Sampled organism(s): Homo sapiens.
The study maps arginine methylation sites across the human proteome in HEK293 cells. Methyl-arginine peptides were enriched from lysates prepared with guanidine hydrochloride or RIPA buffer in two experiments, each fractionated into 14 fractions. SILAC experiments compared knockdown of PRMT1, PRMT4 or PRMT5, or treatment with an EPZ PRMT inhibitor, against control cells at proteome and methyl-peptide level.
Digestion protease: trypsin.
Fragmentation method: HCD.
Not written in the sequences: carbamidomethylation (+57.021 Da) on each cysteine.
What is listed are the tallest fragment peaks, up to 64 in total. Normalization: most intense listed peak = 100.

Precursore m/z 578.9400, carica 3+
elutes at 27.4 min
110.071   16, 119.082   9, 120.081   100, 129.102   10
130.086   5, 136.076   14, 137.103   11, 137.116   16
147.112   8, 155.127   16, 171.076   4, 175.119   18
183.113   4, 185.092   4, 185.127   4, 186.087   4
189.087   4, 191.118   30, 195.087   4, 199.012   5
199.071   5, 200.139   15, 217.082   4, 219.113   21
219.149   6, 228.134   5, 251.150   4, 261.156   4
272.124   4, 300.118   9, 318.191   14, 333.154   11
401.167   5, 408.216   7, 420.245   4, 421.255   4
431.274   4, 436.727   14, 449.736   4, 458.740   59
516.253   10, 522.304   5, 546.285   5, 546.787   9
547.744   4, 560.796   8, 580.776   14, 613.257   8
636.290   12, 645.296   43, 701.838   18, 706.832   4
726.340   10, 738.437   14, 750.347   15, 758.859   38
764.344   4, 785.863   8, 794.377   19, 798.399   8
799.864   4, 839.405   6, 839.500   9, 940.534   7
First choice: FANIEEDTPSYHRR
Reliability: 90%
Chemical formula: C75H111N23O25
Theoretical neutral mass: 1733.8121 Da
Error: -8.0 ppm
Source protein: Protein EFR3 homolog A (EFR3A, Q14156)
Protein's organism: Homo sapiens
Observed mass: 1733.798 Da
Order not fixed by the main ion series: P9-R13
Identified fragments:
175.119 y(1)
408.216 y(6)^2
458.740 y(7)^2
516.253 y(8)^2
580.776 y(9)^2
645.296 y(10)^2
701.838 y(11)^2
758.859 y(12)^2
794.377 y(13)^2
219.113 b(2)
333.154 b(3)
798.399 y(6)-NH3
449.736 y(7)-H2O^2
636.290 y(10)-H2O^2
750.347 y(12)-NH3^2
785.863 y(13)-NH3^2
191.118 a(2)
185.092 internal-PS
186.087 internal-AN
189.087 internal-DT-CO
199.071 internal-DT-H2O
200.139 internal-NI-CO
217.082 internal-DT
228.134 internal-NI
401.167 internal-DTPS
110.071 immonium H
120.081 immonium F
136.076 immonium Y